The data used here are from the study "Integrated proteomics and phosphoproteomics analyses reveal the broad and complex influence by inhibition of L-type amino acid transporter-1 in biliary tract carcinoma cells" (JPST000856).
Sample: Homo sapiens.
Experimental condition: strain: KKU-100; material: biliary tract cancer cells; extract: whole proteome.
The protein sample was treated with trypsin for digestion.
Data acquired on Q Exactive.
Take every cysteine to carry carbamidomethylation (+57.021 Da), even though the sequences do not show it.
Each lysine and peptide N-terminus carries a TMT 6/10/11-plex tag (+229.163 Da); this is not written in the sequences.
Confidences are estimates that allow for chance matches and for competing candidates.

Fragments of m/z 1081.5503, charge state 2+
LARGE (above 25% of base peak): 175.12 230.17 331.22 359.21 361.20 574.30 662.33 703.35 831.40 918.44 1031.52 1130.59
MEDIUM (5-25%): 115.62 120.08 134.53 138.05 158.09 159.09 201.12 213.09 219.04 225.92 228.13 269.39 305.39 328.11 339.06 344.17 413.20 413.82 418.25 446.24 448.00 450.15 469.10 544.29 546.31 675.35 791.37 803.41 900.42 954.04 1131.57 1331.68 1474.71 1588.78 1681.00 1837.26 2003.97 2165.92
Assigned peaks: 158.09: y1-NH3, 159.09: immonium W, 175.12: y1, 201.12: internal-SL, 228.13: internal-VQ, 230.17: intact tag, 331.22: a1, 344.17: y2-NH3, 359.21: b1, 361.20: y2, 418.25: a2, 446.24: b2, 546.31: a3, 574.30: b3, 662.33: y5, 675.35: a4, 703.35: b4, 791.37: y6, 803.41: a5, 831.40: b5, 900.42: b6-H2O, 918.44: b6, 1031.52: b7, 1130.59: b8, 1131.57: y9
Top hit: ESQEQSLVQLEATEWR - near certain
Formula: C90[13C]4H149N24[15N]O33; Precursor error: +0.3 ppm; Matched intensity: 73%; Backbone bonds with an ion: 12 of 15; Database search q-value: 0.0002; Species: Homo sapiens; Order not fixed by the main ion series: Q9-L10, A12-E14